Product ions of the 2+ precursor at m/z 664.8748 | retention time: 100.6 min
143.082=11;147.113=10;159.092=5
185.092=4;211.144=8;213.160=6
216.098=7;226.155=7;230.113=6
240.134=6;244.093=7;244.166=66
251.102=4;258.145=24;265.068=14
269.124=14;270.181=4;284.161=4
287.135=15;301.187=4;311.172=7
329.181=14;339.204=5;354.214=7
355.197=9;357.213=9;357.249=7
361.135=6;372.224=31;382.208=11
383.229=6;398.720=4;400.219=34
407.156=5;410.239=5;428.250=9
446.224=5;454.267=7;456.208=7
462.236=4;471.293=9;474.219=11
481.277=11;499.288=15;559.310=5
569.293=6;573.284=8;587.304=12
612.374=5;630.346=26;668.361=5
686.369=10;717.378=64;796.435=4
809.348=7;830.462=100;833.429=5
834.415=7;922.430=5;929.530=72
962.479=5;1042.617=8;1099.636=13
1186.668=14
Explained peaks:
m/z 143.08: b(2)
m/z 147.11: y(1)
m/z 211.14: int. IP
m/z 213.16: int. LV
m/z 216.10: int. ASG
m/z 226.16: y(2)-H2O
m/z 230.11: b(3)
m/z 240.13: int. SGL-H2O
m/z 244.17: y(2)
m/z 258.15: int. SGL
m/z 269.12: b(4)-H2O
m/z 270.18: int. GLV
m/z 287.14: b(4)
m/z 329.18: int. ASGL
m/z 357.21: int. SGLV
m/z 357.25: y(3)
m/z 361.14: int. SGSE
m/z 372.22: a(5)
m/z 382.21: b(5)-H2O
m/z 400.22: b(5)
m/z 471.29: a(6)
m/z 481.28: b(6)-H2O
m/z 499.29: b(6)
m/z 612.37: b(7)
m/z 630.35: y(6)
m/z 717.38: y(7)
m/z 830.46: y(8)
m/z 929.53: y(9)
m/z 1042.62: y(10)
m/z 1099.64: y(11)
m/z 1186.67: y(12)
Ranked matches:
1. AASGLVLSGSEIPK | almost certain
Formula: C58H101N15O20
Backbone bonds with an ion: 10 of 13
From protein: BCL-6 corepressor (Bcor, Q8CGN4)
Residues: 471-484
Organism: Mus musculus
Neutral mass: 1327.735 Da
Residues the ladder does not order: G9-E11

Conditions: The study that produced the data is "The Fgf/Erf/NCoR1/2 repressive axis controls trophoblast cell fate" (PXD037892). The biological source of the sample is Mus musculus. The sample: strain: TSGFP trophoblast stem cell line; material: trophoblast stem cells; genotype: Tbl1x-3xFlag overexpression; treatment: PD0325901; dose: 3 µM; extract: anti-FLAG co-immunoprecipitation of nuclear extract, on-bead digest; method: Orbitrap Fusion Lumos. Enzyme used for proteolysis: trypsin. Fragmentation method: HCD.